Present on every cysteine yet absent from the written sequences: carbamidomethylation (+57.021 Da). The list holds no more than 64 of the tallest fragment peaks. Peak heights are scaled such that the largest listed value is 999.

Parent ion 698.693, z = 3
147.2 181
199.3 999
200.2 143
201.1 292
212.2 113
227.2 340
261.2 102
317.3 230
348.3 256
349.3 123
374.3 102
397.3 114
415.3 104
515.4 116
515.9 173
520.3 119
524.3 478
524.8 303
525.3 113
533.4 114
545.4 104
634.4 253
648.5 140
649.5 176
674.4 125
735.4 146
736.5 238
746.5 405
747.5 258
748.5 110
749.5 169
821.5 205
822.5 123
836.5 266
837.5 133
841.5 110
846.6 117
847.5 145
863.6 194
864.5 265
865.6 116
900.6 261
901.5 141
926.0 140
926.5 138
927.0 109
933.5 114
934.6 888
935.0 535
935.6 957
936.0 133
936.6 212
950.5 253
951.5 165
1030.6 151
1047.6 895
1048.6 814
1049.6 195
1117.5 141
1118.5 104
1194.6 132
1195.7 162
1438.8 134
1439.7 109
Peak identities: 147.2 y1, 317.3 y3, 533.4 y5, 634.4 y6, 749.5 y7, 836.5 y8, 950.5 y9, 1194.6 y11, 1438.8 y13, 934.6 y17^2, 227.2 b2, 415.3 b4, 900.6 b8, 933.5 y9-NH3, 397.3 b4-H2O, 199.3 a2, 524.3 y10^2 or b9^2, 1030.6 y10-NH3 or b9-NH3, 1047.6 b9 or y10, 837.5 y8 M+1, 901.5 b8 M+1, 951.5 y9 M+1, 1439.7 y13 M+1
Proposed sequence: LISTLKDEFPNSDTTDGIK
Confidence: 0.99
Close rivals: none
Formula: C91H148N22O34; Monoisotopic mass: 2093.0528 Da; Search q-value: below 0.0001; Protein: Phosphoglucosamine mutase (Nmar_0224, A9A2Z2); Protein positions: 382-400; Organism: Nitrosopumilus maritimus; Neutral mass: 2093.057 Da; Order not fixed by the main ion series: S3-T4, L5-K6, D7-E8, F9-P10, T15-D16, G17-I18

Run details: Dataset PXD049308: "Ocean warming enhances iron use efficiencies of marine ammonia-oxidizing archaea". The sample was taken from Nitrosopumilus maritimus SCM1. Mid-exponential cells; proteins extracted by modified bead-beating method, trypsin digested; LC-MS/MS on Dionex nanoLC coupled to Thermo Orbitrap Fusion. Sample conditions: strain: SCM1; material: whole cells; medium: trace metal clean medium with 1 mM ammonia. The peptides result from digestion with trypsin. Data were collected on Orbitrap Fusion. Fragment masses are of low resolution, good to about 0.5 m/z.